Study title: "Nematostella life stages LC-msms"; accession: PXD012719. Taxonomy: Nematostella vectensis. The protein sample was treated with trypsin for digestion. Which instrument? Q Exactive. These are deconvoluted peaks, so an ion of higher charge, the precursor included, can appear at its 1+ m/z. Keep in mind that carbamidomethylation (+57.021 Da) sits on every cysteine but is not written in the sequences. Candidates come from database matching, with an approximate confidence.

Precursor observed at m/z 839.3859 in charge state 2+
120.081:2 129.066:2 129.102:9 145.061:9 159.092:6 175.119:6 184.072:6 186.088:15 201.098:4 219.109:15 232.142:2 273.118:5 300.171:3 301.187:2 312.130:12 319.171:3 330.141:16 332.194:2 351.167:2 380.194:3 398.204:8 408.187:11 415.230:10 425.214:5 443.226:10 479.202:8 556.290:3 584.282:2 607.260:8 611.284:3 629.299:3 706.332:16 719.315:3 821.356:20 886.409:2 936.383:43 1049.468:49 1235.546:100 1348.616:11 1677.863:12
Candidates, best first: {"GSGQIWLDDVQCSGR": "almost certain, 99%"}
Molecular formula: C69H108N22O25S; Calculated mass: 1676.7577 Da; Cleavages seen: 12 of 14; Protein: SRCR domain-containing protein (NEMVEDRAFT_v1g130928, A7STB9); Protein's organism: Nematostella vectensis; Neutral mass: 1676.757 Da; Residues whose order the peaks leave open: G1-S2, G3-Q4
Interpreted peaks: 1235.546: y10 | 1049.468: y9 | 936.383: y8 | 821.356: y7 | 330.141: b4 | 706.332: y6 | 186.088: internal GQ | 312.130: b4-H2O | 443.226: b5 | 415.230: a5 | 145.061: b2 | 607.260: y5 | 479.202: y4 | 159.092: imm W | 175.119: y1 | 184.072: b3-H2O | 273.118: internal SGQ | 425.214: b5-H2O | 629.299: b6 | 300.171: internal IW | 319.171: y3 | 232.142: y2